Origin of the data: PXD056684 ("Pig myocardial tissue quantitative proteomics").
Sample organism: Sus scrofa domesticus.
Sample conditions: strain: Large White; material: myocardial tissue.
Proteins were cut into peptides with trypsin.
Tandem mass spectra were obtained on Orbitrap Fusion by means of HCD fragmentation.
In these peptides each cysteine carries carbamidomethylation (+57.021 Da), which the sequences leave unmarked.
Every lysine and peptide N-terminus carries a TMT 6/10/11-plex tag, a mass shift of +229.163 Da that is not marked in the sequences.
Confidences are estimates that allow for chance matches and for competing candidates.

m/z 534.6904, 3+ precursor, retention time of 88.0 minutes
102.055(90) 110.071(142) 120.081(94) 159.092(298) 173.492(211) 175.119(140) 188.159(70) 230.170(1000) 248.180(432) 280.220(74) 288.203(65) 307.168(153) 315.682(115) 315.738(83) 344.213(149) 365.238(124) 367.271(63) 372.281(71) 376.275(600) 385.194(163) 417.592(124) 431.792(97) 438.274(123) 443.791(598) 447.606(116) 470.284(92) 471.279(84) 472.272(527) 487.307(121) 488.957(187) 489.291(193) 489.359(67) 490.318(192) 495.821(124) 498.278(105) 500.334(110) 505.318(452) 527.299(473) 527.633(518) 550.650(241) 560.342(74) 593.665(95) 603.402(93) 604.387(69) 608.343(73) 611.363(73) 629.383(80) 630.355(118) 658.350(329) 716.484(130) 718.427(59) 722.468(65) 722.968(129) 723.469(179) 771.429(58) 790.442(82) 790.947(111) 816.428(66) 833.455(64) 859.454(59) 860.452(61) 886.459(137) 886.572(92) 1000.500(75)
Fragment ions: 230.170 -> whole tag | 376.275 -> y1 | 443.791 -> b4(2+) | 490.318 -> y2 | 500.334 -> b5(2+) | 603.402 -> y3 | 716.484 -> y4 | 886.572 -> b4
Putative peptide: KALDLINK
Confidence: probable
Mods: only the fixed ones
Calculated monoisotopic mass: 1601.0485 Da
Mass error: +0.6 ppm
Explained intensity: 25%
Cleavages seen: 4 of 7
Neutral mass: 1601.049 Da
Order not shown by the fragments: K1-D4
Likely also present: NQWIDNVEK (3+), giving 472.272 -> b2 | 505.318 -> y2 | 604.387 -> y3 | 658.350 -> b3 | 718.427 -> y4 | 771.429 -> b4 | 833.455 -> y5 | 886.459 -> b5 | 1000.500 -> b6